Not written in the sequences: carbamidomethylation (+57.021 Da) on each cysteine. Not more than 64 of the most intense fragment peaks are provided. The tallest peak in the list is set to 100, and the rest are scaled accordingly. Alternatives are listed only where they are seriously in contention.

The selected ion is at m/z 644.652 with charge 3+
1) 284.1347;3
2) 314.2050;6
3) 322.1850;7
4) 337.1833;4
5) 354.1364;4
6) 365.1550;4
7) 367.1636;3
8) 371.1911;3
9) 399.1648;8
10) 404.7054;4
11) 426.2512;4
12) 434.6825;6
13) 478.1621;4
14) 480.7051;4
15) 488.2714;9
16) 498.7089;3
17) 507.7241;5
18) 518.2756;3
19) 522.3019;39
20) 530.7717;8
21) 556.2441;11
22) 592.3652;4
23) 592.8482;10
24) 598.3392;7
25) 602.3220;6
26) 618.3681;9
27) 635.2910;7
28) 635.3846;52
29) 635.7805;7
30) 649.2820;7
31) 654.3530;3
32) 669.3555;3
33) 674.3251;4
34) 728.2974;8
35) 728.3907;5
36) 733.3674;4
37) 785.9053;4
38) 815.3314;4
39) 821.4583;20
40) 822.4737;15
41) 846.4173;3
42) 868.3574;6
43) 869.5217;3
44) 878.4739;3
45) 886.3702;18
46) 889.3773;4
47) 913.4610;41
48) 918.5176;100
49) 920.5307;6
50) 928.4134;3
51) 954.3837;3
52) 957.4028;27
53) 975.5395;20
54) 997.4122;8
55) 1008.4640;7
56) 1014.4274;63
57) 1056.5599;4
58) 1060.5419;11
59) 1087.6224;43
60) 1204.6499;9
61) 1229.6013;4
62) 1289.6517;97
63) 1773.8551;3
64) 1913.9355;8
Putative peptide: CTTDHISAAGPWLK(+72.02)FR
Match confidence: 0.90
Other candidates: none close
PTMs: lactylation on K14
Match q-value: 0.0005
Source protein: Aconitate hydratase, mitochondrial (Aco2, Q99KI0)
Protein positions: 592-607
Organism: Mus musculus
Stretches of unproven order: C1-D4, H5-I6, F15-R16
Fragment ions:
1) 284.1347;3 = unassigned
2) 314.2050;6 = int LK(+72.02)
3) 322.1850;7 = y2
4) 337.1833;4 = unassigned
5) 354.1364;4 = unassigned
6) 365.1550;4 = unassigned
7) 367.1636;3 = unassigned
8) 371.1911;3 = unassigned
9) 399.1648;8 = b7-18^2
10) 404.7054;4 = unassigned
11) 426.2512;4 = unassigned
12) 434.6825;6 = b8-18^2
13) 478.1621;4 = b4
14) 480.7051;4 = unassigned
15) 488.2714;9 = y7^2
16) 498.7089;3 = b10-18^2
17) 507.7241;5 = b10^2
18) 518.2756;3 = unassigned
19) 522.3019;39 = y3
20) 530.7717;8 = unassigned
21) 556.2441;11 = b11^2
22) 592.3652;4 = unassigned
23) 592.8482;10 = unassigned
24) 598.3392;7 = unassigned
25) 602.3220;6 = unassigned
26) 618.3681;9 = unassigned
27) 635.2910;7 = unassigned
28) 635.3846;52 = y4
29) 635.7805;7 = unassigned
30) 649.2820;7 = b12^2
31) 654.3530;3 = unassigned
32) 669.3555;3 = unassigned
33) 674.3251;4 = unassigned
34) 728.2974;8 = b6
35) 728.3907;5 = unassigned
36) 733.3674;4 = unassigned
37) 785.9053;4 = unassigned
38) 815.3314;4 = b7
39) 821.4583;20 = y5
40) 822.4737;15 = unassigned
41) 846.4173;3 = unassigned
42) 868.3574;6 = b8-18
43) 869.5217;3 = unassigned
44) 878.4739;3 = unassigned
45) 886.3702;18 = b8
46) 889.3773;4 = unassigned
47) 913.4610;41 = unassigned
48) 918.5176;100 = y6
49) 920.5307;6 = unassigned
50) 928.4134;3 = unassigned
51) 954.3837;3 = unassigned
52) 957.4028;27 = b9
53) 975.5395;20 = y7
54) 997.4122;8 = unassigned
55) 1008.4640;7 = unassigned
56) 1014.4274;63 = b10
57) 1056.5599;4 = unassigned
58) 1060.5419;11 = unassigned
59) 1087.6224;43 = unassigned
60) 1204.6499;9 = y10
61) 1229.6013;4 = unassigned
62) 1289.6517;97 = unassigned
63) 1773.8551;3 = unassigned
64) 1913.9355;8 = unassigned

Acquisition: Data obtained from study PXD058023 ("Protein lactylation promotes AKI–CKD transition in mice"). The sample was prepared from Mus musculus. Sample details: material: kidney. Cleavage enzyme: trypsin. Instrument used: timsTOF Pro. Where isotope peaks gave a fragment's charge, it was converted to its singly charged m/z.